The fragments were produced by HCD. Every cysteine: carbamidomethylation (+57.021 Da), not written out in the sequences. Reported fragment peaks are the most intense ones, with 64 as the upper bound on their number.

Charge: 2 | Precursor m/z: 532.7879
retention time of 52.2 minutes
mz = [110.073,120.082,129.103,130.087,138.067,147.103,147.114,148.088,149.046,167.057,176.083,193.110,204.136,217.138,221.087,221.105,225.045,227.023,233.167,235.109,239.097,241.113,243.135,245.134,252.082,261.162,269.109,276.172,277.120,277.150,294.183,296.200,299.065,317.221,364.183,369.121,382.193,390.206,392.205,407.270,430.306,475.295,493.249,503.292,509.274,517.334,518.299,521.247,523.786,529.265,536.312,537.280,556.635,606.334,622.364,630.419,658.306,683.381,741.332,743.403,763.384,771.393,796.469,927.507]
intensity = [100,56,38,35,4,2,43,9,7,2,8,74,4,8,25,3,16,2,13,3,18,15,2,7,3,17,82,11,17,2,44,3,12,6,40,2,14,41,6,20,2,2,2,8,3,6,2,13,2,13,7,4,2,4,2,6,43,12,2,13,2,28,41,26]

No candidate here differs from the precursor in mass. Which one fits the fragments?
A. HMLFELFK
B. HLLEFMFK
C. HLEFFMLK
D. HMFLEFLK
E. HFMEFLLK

The answer is HMLFELFK, option A.

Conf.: high
Annotated peaks:
| m/z | ion |
|---|---|
| 110.073 | immonium H |
| 120.082 | immonium F |
| 129.103 | y1-H2O |
| 130.087 | y1-NH3 |
| 147.114 | y1 |
| 217.138 | int ML-CO |
| 233.167 | int LF-CO |
| 241.113 | a2 |
| 243.135 | int EL |
| 245.134 | int ML |
| 261.162 | int LF |
| 269.109 | b2 |
| 276.172 | y2-H2O |
| 277.120 | int FE |
| 294.183 | y2 |
| 364.183 | b3-H2O |
| 382.193 | b3 |
| 390.206 | int LFE |
| 392.205 | int MLF |
| 407.270 | y3 |
| 503.292 | int LFEL |
| 518.299 | y4-H2O |
| 521.247 | int MLFE |
| 523.786 | precursor-H2O^2 |
| 529.265 | b4 |
| 536.312 | y4 |
| 658.306 | b5 |
| 683.381 | y5 |
| 771.393 | b6 |
| 796.469 | y6 |
| 927.507 | y7 |